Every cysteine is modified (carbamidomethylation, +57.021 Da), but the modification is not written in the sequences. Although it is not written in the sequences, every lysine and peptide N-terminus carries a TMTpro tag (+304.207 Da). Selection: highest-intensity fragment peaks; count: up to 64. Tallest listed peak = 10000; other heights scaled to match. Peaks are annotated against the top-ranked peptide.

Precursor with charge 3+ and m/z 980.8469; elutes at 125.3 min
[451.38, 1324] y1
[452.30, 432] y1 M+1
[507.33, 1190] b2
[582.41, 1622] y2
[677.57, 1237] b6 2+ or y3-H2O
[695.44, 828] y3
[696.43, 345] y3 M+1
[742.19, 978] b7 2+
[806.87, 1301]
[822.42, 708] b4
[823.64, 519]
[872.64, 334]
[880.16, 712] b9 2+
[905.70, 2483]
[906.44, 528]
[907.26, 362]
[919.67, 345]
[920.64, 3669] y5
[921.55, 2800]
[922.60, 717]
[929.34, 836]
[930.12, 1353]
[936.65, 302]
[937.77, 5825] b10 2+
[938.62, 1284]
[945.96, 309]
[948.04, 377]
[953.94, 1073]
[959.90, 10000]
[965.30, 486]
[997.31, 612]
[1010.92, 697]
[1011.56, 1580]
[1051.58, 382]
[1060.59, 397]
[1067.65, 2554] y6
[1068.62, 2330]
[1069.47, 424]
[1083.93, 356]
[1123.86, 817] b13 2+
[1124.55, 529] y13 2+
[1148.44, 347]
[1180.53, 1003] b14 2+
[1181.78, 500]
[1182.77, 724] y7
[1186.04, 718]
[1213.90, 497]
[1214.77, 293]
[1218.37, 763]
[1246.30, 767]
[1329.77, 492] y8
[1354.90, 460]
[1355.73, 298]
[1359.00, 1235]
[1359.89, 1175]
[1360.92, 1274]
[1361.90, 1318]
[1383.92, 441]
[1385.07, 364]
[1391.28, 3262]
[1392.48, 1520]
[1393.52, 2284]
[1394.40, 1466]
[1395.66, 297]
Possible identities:
- SDWEVKEEM[+15.9949]DFPQLMK [99%]
Cleavages seen: 11 of 15
Neutral mass: 2939.519 Da
Residues the ladder does not order: S1-D2, V5-E7, P12-Q13

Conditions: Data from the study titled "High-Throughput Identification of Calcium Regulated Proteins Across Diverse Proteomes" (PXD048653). This one is from Homo sapiens. Sample details: strain: HEK293T; material: cell lysate, soluble fraction after heating; treatment: thermal gradient 42-62 °C (PISA); fraction: 3. Enzyme used for proteolysis: trypsin. Instrument used: Orbitrap Eclipse. Fragmentation used: CID. The fragment scans are low resolution (about ±0.5 m/z).